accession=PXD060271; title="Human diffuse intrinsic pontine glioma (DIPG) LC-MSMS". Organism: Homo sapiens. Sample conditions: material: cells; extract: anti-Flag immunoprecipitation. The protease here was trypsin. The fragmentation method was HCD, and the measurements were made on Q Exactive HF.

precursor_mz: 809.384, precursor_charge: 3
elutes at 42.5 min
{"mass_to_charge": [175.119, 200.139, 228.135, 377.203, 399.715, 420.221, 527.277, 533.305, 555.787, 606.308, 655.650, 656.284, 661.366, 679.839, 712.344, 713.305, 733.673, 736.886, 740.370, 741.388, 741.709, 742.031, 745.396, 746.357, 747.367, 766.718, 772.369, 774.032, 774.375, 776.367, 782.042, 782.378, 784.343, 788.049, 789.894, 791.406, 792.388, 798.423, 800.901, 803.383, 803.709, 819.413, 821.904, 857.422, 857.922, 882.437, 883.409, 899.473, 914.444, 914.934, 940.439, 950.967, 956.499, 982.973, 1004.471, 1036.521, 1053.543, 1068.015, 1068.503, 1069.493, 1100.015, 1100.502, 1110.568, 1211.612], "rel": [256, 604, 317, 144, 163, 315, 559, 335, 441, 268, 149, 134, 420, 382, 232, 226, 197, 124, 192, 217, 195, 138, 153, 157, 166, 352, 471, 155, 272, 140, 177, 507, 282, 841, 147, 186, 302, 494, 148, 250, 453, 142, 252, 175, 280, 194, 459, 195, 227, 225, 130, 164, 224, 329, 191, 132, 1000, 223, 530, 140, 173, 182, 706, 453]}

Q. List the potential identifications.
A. NISM[Oxidation]HNAVGGAM[Oxidation]TGPGTHQLSSAR - 0.99

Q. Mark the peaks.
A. 175.119 is y1; 420.221 is y4; 533.305 is y5; 661.366 is y6; 798.423 is y7; 399.715 is y7++; 899.473 is y8; 956.499 is y9; 1053.543 is y10; 527.277 is y10++; 1110.568 is y11; 555.787 is y11++; 1211.612 is y12; 606.308 is y12++; 772.369 is y16++; 821.904 is y17++; 857.422 is y18++; 914.444 is y19++; 982.973 is y20++; 1100.015 is y22++; 733.673 is y22+++; 228.135 is b2; 713.305 is b6; 784.343 is b7; 883.409 is b8; 940.439 is b9; 882.437 is y8-NH3; 1036.521 is y10-NH3; 740.370 is y16-CH4SO++; 1068.015 is y22-CH4SO++; 819.413 is b8-CH4SO; 200.139 is a2; 788.049 is precursor-CH4SO+++; 803.383 is precursor-H2O+++; 803.709 is precursor-NH3+++; 857.922 is y18++ isotope